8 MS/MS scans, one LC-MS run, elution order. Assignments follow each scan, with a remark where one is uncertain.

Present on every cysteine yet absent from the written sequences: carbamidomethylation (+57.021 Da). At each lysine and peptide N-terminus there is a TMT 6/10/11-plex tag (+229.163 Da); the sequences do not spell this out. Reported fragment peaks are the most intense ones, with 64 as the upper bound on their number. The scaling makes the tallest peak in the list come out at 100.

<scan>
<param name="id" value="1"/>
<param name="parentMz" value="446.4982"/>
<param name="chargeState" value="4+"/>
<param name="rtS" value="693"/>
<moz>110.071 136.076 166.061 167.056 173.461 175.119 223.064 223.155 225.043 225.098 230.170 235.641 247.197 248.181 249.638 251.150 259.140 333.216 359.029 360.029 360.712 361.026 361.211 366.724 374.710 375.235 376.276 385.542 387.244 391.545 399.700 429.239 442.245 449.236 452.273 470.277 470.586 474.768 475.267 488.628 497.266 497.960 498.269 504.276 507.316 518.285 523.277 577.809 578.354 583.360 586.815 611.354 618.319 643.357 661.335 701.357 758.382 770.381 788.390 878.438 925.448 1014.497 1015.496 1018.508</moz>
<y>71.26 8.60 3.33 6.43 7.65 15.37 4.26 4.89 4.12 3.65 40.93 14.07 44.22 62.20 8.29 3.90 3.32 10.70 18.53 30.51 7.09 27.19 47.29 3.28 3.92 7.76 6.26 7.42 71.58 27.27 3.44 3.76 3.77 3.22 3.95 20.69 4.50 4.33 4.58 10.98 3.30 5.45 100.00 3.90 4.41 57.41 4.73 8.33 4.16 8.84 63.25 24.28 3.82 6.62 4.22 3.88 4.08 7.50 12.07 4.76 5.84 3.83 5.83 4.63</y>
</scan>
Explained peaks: no ion series assigned
Suggested sequence: no confident match
Observed mass: 1781.964 Da

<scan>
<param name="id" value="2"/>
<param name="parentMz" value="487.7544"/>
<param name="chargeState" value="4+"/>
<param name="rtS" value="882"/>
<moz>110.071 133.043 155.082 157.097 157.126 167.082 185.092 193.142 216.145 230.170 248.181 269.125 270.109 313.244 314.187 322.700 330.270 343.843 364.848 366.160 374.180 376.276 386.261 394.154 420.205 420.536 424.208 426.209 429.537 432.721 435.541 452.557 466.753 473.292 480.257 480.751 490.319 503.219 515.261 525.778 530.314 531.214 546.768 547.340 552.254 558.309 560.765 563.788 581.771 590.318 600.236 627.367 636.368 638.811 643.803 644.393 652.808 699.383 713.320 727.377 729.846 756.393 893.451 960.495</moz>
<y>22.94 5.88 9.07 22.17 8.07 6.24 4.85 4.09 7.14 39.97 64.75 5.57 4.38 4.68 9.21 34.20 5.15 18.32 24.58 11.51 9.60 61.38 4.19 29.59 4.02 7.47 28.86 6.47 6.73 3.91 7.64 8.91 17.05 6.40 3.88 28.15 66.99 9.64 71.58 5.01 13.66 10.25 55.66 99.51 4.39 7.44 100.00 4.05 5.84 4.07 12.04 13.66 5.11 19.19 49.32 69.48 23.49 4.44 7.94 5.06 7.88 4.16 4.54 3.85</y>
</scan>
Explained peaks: no ion series assigned
Suggested sequence: no reliable match
Observed mass: 1946.988 Da

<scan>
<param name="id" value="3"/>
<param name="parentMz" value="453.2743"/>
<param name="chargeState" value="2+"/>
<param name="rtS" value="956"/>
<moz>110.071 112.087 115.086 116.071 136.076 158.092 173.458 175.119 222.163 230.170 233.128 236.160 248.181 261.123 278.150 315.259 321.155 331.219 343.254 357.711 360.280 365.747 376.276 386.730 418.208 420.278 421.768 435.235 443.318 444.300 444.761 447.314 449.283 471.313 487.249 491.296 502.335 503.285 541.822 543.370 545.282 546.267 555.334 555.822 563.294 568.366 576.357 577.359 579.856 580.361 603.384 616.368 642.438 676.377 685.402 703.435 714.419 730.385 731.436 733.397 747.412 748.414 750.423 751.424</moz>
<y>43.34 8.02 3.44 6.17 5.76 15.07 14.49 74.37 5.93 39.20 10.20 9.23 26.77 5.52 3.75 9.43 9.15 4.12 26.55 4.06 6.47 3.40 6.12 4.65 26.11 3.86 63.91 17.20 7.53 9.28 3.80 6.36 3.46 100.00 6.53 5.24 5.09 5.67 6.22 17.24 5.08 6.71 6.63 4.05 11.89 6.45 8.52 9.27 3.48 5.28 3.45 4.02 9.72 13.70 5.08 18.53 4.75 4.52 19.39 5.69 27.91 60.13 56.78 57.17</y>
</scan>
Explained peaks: no ion series assigned
Suggested sequence: no confident match
Observed mass: 904.534 Da

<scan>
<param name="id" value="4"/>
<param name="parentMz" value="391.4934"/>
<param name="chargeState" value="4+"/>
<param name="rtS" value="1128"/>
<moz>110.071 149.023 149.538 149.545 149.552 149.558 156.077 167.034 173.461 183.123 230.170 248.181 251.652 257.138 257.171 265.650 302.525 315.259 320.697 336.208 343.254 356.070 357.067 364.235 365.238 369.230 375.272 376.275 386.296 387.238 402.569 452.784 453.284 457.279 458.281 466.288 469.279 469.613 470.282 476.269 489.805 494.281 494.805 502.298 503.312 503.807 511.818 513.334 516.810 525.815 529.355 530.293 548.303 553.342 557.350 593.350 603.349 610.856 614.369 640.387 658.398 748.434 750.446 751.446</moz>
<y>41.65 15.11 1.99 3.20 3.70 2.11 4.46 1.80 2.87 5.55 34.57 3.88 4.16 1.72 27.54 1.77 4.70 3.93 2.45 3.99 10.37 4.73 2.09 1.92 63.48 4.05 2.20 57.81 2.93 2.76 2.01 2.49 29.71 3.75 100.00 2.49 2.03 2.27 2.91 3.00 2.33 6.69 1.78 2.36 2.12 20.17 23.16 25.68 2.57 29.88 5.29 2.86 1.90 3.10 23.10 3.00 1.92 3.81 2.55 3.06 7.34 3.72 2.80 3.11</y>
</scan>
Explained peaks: no ion series assigned
Suggested sequence: not identified
Observed mass: 1561.944 Da

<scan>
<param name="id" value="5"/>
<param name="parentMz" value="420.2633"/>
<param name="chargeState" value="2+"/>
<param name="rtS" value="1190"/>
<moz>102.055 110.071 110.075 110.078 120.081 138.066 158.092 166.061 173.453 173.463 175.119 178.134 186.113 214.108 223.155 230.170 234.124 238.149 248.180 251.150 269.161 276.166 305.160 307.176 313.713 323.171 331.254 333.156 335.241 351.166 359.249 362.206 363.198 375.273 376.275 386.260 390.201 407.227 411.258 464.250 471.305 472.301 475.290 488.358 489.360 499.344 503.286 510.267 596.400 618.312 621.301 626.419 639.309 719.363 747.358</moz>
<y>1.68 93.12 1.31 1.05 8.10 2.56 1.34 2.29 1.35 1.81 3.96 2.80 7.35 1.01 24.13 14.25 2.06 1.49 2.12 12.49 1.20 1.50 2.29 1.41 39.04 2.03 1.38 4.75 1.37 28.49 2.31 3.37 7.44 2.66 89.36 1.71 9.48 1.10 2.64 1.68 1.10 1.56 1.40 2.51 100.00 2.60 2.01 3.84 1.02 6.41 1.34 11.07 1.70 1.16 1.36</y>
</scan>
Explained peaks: no ion series assigned
Suggested sequence: unassigned
Observed mass: 838.512 Da

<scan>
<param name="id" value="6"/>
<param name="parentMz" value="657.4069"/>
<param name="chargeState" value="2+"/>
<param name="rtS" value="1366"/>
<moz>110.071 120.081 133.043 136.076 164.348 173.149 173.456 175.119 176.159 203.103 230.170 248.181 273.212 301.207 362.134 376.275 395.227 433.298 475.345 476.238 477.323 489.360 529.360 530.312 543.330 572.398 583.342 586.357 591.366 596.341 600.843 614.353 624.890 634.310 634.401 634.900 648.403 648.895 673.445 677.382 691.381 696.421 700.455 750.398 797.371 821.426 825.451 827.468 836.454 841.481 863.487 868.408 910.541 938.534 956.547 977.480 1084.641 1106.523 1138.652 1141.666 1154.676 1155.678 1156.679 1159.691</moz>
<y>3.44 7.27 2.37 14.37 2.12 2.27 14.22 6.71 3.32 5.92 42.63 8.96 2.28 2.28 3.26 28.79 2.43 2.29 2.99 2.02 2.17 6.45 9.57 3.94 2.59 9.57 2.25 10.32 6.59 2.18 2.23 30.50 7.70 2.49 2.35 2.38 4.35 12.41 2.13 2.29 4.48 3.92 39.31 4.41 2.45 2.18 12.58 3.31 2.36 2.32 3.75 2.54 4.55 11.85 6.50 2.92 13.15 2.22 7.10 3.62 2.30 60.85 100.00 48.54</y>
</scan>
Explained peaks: no ion series assigned
Suggested sequence: not identified
Observed mass: 1312.799 Da

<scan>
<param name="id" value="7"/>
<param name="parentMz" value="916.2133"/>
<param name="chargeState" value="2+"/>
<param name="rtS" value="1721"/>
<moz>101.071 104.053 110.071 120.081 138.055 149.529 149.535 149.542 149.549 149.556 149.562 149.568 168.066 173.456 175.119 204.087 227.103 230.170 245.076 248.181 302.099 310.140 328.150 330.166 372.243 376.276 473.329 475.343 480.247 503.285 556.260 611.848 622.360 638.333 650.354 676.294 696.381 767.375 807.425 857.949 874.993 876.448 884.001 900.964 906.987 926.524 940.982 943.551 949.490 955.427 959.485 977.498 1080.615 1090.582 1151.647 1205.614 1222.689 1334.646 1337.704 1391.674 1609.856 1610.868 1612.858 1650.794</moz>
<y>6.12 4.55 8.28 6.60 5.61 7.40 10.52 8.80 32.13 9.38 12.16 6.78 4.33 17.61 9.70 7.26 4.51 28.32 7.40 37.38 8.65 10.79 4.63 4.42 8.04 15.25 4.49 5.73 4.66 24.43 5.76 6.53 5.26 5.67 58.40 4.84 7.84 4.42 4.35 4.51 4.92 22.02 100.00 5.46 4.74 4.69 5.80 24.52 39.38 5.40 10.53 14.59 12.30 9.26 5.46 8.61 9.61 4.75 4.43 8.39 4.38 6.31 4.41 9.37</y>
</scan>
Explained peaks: no ion series assigned
Suggested sequence: no confident match
Observed mass: 1830.412 Da

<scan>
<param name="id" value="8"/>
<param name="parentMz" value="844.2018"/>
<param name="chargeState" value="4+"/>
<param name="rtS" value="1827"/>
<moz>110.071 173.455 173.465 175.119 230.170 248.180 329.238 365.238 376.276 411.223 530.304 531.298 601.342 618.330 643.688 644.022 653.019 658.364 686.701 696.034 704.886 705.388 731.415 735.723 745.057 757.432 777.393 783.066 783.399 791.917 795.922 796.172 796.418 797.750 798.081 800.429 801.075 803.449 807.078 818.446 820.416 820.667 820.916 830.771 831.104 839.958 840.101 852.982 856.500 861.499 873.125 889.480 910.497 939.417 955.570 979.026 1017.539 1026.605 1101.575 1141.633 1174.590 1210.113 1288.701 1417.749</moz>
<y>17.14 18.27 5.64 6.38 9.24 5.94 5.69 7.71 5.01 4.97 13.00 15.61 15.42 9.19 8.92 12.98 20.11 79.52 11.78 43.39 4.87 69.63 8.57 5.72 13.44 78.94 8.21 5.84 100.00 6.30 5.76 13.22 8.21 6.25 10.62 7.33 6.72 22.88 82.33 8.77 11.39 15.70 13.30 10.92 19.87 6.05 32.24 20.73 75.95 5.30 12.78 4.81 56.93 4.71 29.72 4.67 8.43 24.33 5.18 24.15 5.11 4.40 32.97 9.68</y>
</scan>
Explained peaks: no ion series assigned
Suggested sequence: no peptide assigned
Observed mass: 3372.778 Da

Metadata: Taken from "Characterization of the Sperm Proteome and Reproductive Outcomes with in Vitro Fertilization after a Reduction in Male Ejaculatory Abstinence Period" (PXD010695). The sample originates from Homo sapiens. The sample was digested using trypsin. The instrument in this experiment was Orbitrap Fusion; ions were fragmented by HCD.